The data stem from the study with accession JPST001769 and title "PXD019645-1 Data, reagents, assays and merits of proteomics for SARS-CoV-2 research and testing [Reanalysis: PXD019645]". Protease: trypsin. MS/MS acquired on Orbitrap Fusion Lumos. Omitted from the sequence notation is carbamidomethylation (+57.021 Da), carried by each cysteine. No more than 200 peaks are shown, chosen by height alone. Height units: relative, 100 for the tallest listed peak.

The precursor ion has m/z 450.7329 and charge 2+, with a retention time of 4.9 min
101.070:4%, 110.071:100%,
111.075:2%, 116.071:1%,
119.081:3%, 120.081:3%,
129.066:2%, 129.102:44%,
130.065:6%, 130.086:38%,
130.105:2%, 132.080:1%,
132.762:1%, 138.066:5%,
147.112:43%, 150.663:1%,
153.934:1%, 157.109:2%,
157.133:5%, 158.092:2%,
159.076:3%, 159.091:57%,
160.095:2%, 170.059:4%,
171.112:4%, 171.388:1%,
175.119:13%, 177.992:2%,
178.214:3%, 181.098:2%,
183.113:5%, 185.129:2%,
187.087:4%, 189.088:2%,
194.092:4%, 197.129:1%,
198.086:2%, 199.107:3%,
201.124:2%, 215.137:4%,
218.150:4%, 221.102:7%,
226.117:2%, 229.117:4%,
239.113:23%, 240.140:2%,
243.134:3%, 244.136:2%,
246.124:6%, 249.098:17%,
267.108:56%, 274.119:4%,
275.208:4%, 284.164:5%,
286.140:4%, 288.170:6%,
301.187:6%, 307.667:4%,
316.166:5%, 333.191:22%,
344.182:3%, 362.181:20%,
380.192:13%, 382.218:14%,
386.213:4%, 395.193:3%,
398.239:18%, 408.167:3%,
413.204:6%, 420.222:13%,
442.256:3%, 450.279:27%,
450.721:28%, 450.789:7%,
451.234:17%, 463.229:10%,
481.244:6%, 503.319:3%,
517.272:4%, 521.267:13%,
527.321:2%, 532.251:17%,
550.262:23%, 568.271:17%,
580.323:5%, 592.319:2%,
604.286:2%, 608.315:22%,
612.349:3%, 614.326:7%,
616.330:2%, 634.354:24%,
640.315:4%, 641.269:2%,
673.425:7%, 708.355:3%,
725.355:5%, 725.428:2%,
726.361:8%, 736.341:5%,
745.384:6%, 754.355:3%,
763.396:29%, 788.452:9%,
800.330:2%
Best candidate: HELTSWK
Match confidence: 0.99
Mods: none
Molecular formula: C41H61N11O12
Precursor mass error: +1.3 ppm
Intensity explained: 62%
Backbone bonds with an ion: 6 of 6
What each peak is: 110.07 immonium H | 159.09 immonium W | 267.11 b2 | 129.10 y1-18 | 147.11 y1 | 130.09 y1-17 | 763.40 y6 | 634.35 y5 | 550.26 b5-18 | 239.11 a2 | 333.19 y2 | 362.18 b3-18 | 249.10 b2-18 | 568.27 b5 | 521.27 y4 | 380.19 b3 | 420.22 y3 | 463.23 b4-18 | 481.24 b4 | 246.12 SW-28 internal | 745.38 y6-18 | 316.17 y2-17 | 736.34 b6-18 | 274.12 SW internal | 215.14 LT internal | 754.36 b6 | 243.13 EL internal | 344.18 ELT internal | 130.11 y1-18 13C | 160.10 immonium W 13C | 111.08 immonium H 13C | 189.09 TS internal | 197.13 LT-18 internal